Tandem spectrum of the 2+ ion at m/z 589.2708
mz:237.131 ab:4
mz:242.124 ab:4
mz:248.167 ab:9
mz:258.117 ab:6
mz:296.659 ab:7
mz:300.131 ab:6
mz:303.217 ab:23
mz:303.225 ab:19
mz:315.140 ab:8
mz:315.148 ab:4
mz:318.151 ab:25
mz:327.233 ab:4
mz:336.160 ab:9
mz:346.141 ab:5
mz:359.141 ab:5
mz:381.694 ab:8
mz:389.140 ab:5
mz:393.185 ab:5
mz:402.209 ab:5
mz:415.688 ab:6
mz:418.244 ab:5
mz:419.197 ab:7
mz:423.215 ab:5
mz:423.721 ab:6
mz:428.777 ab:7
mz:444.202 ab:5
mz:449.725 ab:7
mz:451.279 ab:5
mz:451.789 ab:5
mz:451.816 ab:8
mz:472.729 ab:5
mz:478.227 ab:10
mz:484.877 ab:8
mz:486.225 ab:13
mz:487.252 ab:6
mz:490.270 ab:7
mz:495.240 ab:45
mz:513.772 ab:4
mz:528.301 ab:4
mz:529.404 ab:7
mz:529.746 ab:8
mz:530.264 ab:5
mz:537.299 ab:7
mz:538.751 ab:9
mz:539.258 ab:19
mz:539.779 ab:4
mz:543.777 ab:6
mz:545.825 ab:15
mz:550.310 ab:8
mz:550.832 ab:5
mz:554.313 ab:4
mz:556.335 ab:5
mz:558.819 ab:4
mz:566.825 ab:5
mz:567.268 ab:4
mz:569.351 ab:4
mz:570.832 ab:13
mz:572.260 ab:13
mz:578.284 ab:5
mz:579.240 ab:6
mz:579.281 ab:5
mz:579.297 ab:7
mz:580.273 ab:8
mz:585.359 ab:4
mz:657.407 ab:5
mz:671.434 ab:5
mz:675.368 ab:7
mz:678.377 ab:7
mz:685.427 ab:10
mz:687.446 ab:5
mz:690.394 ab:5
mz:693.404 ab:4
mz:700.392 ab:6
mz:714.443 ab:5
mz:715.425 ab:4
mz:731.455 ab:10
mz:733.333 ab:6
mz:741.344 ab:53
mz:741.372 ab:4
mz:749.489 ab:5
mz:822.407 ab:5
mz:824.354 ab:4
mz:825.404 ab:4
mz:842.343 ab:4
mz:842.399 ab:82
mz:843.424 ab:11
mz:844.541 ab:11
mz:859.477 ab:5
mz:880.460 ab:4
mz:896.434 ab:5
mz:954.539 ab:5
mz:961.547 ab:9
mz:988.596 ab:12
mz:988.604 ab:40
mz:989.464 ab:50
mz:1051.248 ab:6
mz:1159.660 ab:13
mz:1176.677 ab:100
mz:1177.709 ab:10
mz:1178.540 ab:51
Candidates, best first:
1. TSFTYC[Carbamidomethyl]DKR (very high)
Mods: carbamidomethylation on C6; Calculated mass: 1176.5234 Da; Bond coverage: 7 of 8; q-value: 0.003; Precursor neutral mass: 1176.527 Da; Cleavage: one end was not made by the enzyme; Stretches of unproven order: K8-R9
Peak labels: 303.217 (y2), 318.151 (b3-H2O), 336.160 (b3), 418.244 (y3), 419.197 (b4-H2O), 486.225 (y7-H2O++), 495.240 (y7++), 529.746 (y8-H2O++), 538.751 (y8++), 578.284 (y4), 580.273 (precursor-H2O++), 741.344 (y5), 842.399 (y6), 989.464 (y7)

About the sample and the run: The sample was sourced from Arabidopsis thaliana. Sample details: material: seedlings; time: 10 days; extract: anti-GFP immunoprecipitation. Digestion was done with trypsin. Fragmentation: CID; instrument: timsTOF Pro.